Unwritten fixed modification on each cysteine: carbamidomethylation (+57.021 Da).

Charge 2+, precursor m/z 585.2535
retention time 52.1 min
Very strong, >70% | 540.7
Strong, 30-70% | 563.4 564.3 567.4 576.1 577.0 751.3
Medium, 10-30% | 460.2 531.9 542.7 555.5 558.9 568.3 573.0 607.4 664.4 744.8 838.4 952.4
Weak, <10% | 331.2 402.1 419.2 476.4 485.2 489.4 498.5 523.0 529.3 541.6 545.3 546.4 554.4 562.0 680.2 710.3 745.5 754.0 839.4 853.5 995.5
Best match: (carb)-MREFGSSNQA
P(correct): 90%
Also possible: nothing close
Mods: carbamylation on the N-terminus
Monoisotopic mass: 1168.4931 Da
Matched intensity: 52%
Cleavages seen: 9 of 9
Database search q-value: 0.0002
From protein: Probable fructose-bisphosphate aldolase (fbaA, P13243)
Residues: 276-285
Measured neutral mass: 1168.492 Da
What each peak is: b2 at 331.2; y4-NH3 at 402.1; y4 at 419.2; b3 at 460.2; y9^2 at 498.5; b9^2 at 540.7; y6-H2O at 545.3; y6 at 563.4; precursor-H2O^2 at 576.1; b4 at 607.4; b5 at 664.4; y7 at 710.3; b6 at 751.3; b7 at 838.4; b8 at 952.4; y9 at 995.5

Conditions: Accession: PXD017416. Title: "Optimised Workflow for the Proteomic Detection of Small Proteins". The sample originates from Bacillus subtilis subsp. subtilis str. 168. Experimental condition: strain: 168 trp+; material: cells; extract: Lys-C digest; method: LTQ Orbitrap Elite, CID. The experiment used CID for fragmentation. The fragment scans are low resolution (about ±0.5 m/z).